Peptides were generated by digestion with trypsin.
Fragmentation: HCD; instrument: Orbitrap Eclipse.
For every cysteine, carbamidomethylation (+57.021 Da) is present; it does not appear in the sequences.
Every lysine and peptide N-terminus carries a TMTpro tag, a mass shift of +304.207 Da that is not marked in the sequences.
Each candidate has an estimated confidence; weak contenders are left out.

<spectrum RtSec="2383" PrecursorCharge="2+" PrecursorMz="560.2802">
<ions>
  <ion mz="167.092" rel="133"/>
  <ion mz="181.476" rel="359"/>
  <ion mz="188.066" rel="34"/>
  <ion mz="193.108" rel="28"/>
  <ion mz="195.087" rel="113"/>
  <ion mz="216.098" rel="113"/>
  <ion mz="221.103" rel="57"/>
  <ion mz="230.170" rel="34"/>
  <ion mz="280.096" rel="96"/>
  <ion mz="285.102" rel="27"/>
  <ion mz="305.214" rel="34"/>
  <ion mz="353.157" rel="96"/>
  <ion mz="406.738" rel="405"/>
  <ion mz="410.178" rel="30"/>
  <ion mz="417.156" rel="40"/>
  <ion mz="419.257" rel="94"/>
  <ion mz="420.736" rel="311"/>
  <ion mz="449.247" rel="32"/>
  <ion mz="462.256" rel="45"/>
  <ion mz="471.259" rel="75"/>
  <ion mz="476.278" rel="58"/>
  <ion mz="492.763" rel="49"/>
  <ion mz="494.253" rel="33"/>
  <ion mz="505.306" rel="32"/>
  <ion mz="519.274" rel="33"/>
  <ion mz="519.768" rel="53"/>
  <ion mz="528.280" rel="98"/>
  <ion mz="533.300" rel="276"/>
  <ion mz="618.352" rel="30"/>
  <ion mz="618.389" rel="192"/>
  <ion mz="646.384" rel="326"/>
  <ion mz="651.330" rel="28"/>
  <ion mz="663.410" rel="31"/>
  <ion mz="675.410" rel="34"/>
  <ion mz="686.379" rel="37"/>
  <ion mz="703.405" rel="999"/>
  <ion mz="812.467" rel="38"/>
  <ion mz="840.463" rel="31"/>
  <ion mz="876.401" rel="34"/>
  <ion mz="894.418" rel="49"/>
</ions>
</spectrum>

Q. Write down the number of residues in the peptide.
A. Length: 8 residues.

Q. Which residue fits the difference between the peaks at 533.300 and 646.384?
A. Measured gap 113.084 versus residue mass 113.084: a match to leucine or isoleucine (L/I).

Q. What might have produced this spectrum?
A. NGGLGHM(ox)N
Match probability: 99%

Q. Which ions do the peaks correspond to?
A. 280.096: y2, 417.156: y3, 419.257: b1, 476.278: b2, 533.300: b3, 646.384: b4, 703.405: b5, 840.463: b6, 420.736: b6++, 494.253: b7++, 216.098: y2-CH4SO, 353.157: y3-CH4SO, 410.178: y4-CH4SO, 686.379: b5-NH3, 505.306: a3, 618.389: a4, 675.410: a5, 812.467: a6, 528.280: precursor-CH4SO++, 167.092: int GH-CO, 195.087: int GH, 285.102: int HM(ox), 305.214: tag ion

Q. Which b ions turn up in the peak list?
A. b1, b2, b3, b4, b5, b6 and b7.

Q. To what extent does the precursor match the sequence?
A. Since the calculated m/z is 560.2804, the error works out to -0.4 ppm.